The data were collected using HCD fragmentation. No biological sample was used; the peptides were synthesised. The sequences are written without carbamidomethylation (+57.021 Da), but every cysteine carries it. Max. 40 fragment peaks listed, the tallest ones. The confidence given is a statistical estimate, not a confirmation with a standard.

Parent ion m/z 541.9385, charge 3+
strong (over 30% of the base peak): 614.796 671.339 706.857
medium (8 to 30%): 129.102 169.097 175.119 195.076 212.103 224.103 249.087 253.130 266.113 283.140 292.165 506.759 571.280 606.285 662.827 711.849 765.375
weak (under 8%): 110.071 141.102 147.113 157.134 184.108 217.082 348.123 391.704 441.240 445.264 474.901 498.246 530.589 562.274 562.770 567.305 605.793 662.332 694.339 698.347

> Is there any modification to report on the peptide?
Modifications to report: none.

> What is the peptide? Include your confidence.
NPAISEMVAHERNR
Confidence: confident

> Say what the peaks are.
110.071 -> imm H | 141.102 -> int(PA-CO) | 169.097 -> int(PA) | 175.119 -> y(1) | 184.108 -> a(2) | 195.076 -> b(2)-NH3 | 212.103 -> b(2) | 217.082 -> int(SE) | 266.113 -> b(3)-NH3 | 283.140 -> b(3) | 348.123 -> int(SEM) | 391.704 -> y(6)(2+) | 441.240 -> y(7)(2+) | 445.264 -> y(3) | 498.246 -> y(8)-NH3(2+) | 506.759 -> y(8)(2+) | 562.274 -> y(9)-H2O(2+) | 562.770 -> y(9)-NH3(2+) | 571.280 -> y(9)(2+) | 605.793 -> y(10)-H2O(2+) | 606.285 -> y(10)-NH3(2+) | 614.796 -> y(10)(2+) | 662.332 -> y(11)-H2O(2+) | 662.827 -> y(11)-NH3(2+) | 671.339 -> y(11)(2+) | 694.339 -> y(5)-NH3 | 698.347 -> y(12)-NH3(2+) | 706.857 -> y(12)(2+) | 765.375 -> y(6)-NH3